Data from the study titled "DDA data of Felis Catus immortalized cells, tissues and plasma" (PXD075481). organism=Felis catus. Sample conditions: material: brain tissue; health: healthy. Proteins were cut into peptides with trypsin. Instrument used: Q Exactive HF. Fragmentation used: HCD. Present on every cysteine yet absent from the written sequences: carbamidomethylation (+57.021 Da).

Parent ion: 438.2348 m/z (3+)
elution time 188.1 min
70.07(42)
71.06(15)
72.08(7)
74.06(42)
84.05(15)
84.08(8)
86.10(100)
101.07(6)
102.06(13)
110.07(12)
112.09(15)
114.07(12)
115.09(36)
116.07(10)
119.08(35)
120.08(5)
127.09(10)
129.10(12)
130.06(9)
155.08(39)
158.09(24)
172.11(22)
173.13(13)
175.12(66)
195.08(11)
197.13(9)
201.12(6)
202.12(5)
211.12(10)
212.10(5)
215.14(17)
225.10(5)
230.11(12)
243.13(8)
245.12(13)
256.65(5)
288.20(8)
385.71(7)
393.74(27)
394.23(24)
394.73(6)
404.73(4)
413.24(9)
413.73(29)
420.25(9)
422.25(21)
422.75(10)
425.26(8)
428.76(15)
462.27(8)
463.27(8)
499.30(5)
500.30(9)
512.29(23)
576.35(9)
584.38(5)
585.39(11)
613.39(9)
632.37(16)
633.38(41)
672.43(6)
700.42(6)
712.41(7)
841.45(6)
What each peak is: y1 +R at 175.12, y2 +I at 288.20, y3 +H at 425.26, y4 +S at 512.29, y4^2+ at 256.65, y6 +SI at 712.41, y7 +E at 841.45, b2 +TQ at 230.11, y1-NH3 at 158.09, b2-H2O at 212.10, a1 at 74.06, a2 at 202.12, Imm-E-H2O at 84.05, Imm-L/I at 86.10, Imm-Q at 101.07, Imm-E at 102.06, Imm-H at 110.07, Imm-R-NH3 at 112.09
Candidate sequences:
* TQLEESISHIR (prob. 0.99)
Mods: none | Elemental formula: C55H93N17O20 | Calculated monoisotopic mass: 1311.6783 Da | Cleavages seen: 7 of 10 | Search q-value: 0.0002 | Species: Felis catus | Observed mass: 1311.683 Da | Stretches of unproven order: T1-Q2, L3-E4, S6-I7